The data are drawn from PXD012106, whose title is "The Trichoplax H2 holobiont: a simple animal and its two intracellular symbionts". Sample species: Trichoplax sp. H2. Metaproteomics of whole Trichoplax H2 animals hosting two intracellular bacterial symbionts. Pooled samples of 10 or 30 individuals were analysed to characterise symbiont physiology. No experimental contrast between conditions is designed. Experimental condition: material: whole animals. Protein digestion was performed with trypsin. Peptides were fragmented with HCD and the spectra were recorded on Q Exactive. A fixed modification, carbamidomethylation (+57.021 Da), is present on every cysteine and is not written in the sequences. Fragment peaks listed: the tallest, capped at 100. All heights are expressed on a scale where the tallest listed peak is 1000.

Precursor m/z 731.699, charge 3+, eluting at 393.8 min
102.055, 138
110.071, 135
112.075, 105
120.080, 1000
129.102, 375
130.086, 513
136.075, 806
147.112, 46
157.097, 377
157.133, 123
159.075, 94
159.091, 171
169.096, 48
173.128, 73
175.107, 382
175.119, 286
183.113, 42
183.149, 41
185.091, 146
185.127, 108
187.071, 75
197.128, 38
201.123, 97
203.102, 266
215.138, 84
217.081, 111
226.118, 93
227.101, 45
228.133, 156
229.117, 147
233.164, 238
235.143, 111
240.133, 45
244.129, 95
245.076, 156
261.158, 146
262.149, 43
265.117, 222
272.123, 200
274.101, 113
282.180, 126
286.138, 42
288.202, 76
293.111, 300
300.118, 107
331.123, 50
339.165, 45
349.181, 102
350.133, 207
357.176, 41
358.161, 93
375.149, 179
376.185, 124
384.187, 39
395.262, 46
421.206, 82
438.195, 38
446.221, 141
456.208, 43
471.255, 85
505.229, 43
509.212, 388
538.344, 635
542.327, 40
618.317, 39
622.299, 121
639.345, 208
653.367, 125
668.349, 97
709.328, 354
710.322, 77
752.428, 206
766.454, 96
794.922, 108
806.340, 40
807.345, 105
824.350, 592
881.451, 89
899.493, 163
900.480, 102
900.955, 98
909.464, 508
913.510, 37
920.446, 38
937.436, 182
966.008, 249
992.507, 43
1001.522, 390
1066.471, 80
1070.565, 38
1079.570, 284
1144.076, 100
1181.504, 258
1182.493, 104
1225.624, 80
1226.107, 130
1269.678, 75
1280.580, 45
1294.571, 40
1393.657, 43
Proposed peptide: DNKPAIIFIDEIDSLCSSR
Reliability: 0.95
Other contenders: none close
PTMs: only the fixed ones
Elemental formula: C94H153N25O33S
Monoisotopic mass: 2192.0783 Da
Bonds covered: 13 of 18
Precursor neutral mass: 2192.075 Da
Residues whose order the peaks leave open: D1-I6
Assigned peaks: 102.06 -> imm(E), 120.08 -> imm(F), 175.12 -> y1, 262.15 -> y2, 282.18 -> internal PAI, 349.18 -> y3, 358.16 -> internal IDE, 376.19 -> internal FID, 395.26 -> internal PAII, 438.20 -> b4-NH3, 505.23 -> internal FIDE, 509.21 -> y4, 542.33 -> internal PAIIF, 622.30 -> y5, 639.35 -> b6, 709.33 -> y6, 752.43 -> b7, 806.34 -> y7-H2O, 824.35 -> y7, 899.49 -> b8, 909.46 -> y16-H2O(2+), 937.44 -> y8, 1066.47 -> y9, 1181.50 -> y10, 1294.57 -> y11
Apparently also in the isolation window: TTDGVYEGVAIGGDRYPGTTFIDHILR, 4+, precursor 731.62. Ions: 203.10 -> b2, 288.20 -> y2, 375.15 -> b4, 538.34 -> y4, 653.37 -> y5, 766.45 -> y6